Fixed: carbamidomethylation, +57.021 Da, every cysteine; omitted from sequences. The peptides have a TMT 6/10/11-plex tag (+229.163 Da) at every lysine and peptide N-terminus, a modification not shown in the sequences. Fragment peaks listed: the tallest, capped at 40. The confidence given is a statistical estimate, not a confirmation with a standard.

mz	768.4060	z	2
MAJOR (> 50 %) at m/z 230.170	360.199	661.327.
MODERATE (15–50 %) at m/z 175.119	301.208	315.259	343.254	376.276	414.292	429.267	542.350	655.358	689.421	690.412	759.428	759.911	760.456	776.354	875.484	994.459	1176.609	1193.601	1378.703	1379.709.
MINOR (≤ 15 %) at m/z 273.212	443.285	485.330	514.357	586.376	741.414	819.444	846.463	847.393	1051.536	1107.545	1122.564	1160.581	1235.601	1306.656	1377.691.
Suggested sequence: AQIFAN(deam)SVDNAR
Conf.: 0.99
Mods: deamidation on N6 | Molecular formula: C63[13C]4H107N18[15N]O22 | Calculated monoisotopic mass: 1534.7943 Da | Explained intensity: 62% | Bonds covered: 8 of 11 | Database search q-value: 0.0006 | Protein match: Keratin, type I cytoskeletal 18 (Krt18, Q5BJY9) | Residues: 131-142 | Protein's organism: Rattus norvegicus | Order not shown by the fragments: S7-D9, N10-A11
Peaks accounted for: 661.327 y6, 230.170 tag ion, 360.199 y3, 875.484 b6, 429.267 b2, 542.350 b3, 301.208 b1, 689.421 b4, 175.119 y1, 760.456 b5, 776.354 y7, 1176.609 b9, 994.459 y9, 1107.545 y10, 273.212 a1, 847.393 y8, 514.357 a3, 1235.601 y11

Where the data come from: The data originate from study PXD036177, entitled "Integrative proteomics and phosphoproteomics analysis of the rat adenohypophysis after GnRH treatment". In terms of species, the sample is from Rattus norvegicus. The sample: material: adenohypophysis; multiplexed conditions: negative control and GnRH (gonadorelin) treated. Proteolytic enzyme: trypsin. Tandem mass spectra were obtained on Q Exactive HF by means of HCD fragmentation.